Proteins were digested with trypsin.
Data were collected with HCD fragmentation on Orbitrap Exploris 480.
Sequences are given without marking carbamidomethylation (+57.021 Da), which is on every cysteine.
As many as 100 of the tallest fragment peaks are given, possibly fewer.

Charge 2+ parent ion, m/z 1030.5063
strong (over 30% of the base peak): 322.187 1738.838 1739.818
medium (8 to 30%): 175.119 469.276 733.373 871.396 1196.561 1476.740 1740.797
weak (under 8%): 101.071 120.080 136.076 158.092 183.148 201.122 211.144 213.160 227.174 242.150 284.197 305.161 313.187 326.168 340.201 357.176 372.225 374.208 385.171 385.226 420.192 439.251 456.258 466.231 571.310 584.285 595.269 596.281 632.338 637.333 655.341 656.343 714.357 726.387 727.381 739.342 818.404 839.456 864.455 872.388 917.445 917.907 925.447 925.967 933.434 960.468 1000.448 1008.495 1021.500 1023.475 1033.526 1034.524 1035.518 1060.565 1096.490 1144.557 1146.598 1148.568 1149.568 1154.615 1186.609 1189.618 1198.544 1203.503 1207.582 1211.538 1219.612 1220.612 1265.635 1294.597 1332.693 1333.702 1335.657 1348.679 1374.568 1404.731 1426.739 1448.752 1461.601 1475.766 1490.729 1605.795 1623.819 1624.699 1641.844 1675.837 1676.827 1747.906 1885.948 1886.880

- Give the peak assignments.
  y1+ 175.119, y2+ 322.187, y4+ 584.285, y7+ 871.396, y8+ 1000.448, y10+ 1196.561, y12++ 733.373, y16++ 925.447, b5+ 466.231, b6+ 595.269, b8+ 864.455, b10+ 1060.565, b11+ 1189.618, b14+ 1476.740, b15+ 1623.819, b16+ 1738.838, y1-NH3+ 158.092, y2-NH3+ 305.161, y3-NH3+ 420.192, y11-NH3+ 1335.657, b15-H2O+ 1605.795, parent-H2O++ 1021.500, int PTGE 385.171, int GEIR 456.258, Q immonium 101.071, F immonium 120.080

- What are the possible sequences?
  [Gln->pyro-Glu]-QVPTGEIRPVEGTEFDFR
ID confidence: 0.99

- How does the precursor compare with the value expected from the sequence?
  The error is -1.5 ppm relative to the theoretical m/z of 1030.5078.